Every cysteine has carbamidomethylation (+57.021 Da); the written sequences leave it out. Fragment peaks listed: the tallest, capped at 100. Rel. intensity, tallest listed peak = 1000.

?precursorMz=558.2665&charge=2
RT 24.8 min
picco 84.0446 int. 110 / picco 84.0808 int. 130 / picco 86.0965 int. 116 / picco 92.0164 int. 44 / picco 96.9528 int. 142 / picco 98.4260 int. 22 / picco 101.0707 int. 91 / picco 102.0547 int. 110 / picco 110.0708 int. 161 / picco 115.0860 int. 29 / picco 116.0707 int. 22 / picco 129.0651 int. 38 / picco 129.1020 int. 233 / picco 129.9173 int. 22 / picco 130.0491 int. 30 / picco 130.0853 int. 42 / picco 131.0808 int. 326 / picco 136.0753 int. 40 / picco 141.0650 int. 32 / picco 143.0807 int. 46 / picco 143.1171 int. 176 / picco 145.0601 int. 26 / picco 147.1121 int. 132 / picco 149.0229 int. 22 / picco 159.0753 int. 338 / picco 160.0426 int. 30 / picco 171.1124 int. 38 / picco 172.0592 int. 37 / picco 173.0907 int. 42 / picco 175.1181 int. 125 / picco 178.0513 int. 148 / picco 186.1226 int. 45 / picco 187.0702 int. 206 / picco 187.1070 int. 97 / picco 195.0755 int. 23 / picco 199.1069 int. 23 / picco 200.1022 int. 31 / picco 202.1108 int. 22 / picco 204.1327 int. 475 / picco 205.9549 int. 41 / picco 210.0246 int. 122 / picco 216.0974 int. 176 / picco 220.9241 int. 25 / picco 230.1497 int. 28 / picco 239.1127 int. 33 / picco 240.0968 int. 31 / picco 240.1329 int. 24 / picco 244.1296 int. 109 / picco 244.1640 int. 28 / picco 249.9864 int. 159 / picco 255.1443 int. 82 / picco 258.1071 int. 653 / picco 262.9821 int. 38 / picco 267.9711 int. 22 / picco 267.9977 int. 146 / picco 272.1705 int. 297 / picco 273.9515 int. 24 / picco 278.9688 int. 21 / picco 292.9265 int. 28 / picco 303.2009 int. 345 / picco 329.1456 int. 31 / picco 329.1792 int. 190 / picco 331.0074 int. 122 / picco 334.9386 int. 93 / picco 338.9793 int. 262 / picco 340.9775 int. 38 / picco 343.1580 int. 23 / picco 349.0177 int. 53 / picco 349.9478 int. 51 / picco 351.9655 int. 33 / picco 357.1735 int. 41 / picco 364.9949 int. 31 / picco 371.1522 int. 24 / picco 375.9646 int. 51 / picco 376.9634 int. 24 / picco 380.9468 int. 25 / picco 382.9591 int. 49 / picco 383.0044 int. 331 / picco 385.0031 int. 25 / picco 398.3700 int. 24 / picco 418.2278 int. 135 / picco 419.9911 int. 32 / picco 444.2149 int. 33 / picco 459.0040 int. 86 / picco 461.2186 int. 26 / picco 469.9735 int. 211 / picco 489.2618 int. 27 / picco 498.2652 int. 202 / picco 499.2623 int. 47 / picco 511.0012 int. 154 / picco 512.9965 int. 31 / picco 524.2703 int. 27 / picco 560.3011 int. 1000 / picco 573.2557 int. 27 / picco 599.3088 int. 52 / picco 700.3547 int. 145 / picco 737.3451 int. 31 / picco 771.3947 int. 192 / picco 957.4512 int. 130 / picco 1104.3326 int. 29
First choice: SAGEATTPEPR [99%]
Mods: none | Formula: C45H74N14O19 | Monoisotopic mass: 1114.5255 Da | Bond coverage: 8 of 10 | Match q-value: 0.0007 | Precursor neutral mass: 1114.518 Da | Order taken from the database: S1-A2, P8-E9
What each peak is: internal AGE = 258.1071, b2 = 159.0753, a2 = 131.0808, y2 = 272.1705, y4 = 498.2652, y7 = 771.3947, b3 = 216.0974, y6 = 700.3547, y9 = 957.4512, y1 = 175.1181, E immonium = 102.0547, E-H2O immonium = 84.0446, y2-NH3 = 255.1443, y5 = 599.3088, b2-H2O = 141.0650, internal AGEA = 329.1456, internal AGE-H2O = 240.0968

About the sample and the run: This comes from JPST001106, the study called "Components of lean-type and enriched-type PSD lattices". The study purifies postsynaptic density lattices from rat forebrain synaptic plasma membranes using different octylglucoside detergent concentrations, giving enriched-type and lean-type preparations. Shotgun proteomics of detergent-soluble and insoluble fractions identifies a minimum essential cytoskeleton, tubulin-based, and associated non-essential proteins. Digestion: trypsin. Fragmentation: HCD; instrument: Q Exactive.